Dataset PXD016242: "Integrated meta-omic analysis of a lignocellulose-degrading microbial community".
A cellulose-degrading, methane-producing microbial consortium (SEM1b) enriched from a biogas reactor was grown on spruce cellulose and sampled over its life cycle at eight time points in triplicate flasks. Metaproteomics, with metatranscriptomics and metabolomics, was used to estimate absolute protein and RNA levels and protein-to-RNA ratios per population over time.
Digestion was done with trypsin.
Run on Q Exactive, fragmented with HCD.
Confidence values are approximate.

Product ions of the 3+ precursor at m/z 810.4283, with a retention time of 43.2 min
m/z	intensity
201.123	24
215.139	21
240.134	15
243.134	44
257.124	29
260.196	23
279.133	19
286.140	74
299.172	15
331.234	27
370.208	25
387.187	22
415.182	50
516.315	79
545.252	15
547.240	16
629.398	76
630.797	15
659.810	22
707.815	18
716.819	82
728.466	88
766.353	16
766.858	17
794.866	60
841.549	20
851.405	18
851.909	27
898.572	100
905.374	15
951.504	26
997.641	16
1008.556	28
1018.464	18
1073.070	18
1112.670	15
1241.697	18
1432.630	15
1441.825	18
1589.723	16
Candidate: GDLEIDAHHTVEDVGIVLGQAIK (99%)
Calculated monoisotopic mass: 2428.2598 Da
Explained intensity: 81%
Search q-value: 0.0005
Protein match: Imidazoleglycerol-phosphate dehydratase (hisB, A3DJF3)
Residues: 58-80
Precursor neutral mass: 2428.263 Da
Order not fixed by the main ion series: G1-L3, D6-H9, V11-E12, G19-Q20, I22-K23
Peak identities: internal TV 201.123; internal LE-CO 215.139; internal LE 243.134; internal GQA 257.124; y2 260.196; b3 286.140; internal LGQ 299.172; y3 331.234; internal LGQA 370.208; a4 387.187; b4 415.182; y5 516.315; b10²⁺ 545.252; y6 629.398; b13-H2O²⁺ 707.815; b13²⁺ 716.819; y7 728.466; b14²⁺ 766.353; b14²⁺+i 766.858; b15²⁺ 794.866; y8 841.549; y9 898.572; y18²⁺ 951.504; y10 997.641; y11 1112.670; b13 1432.630; y14 1441.825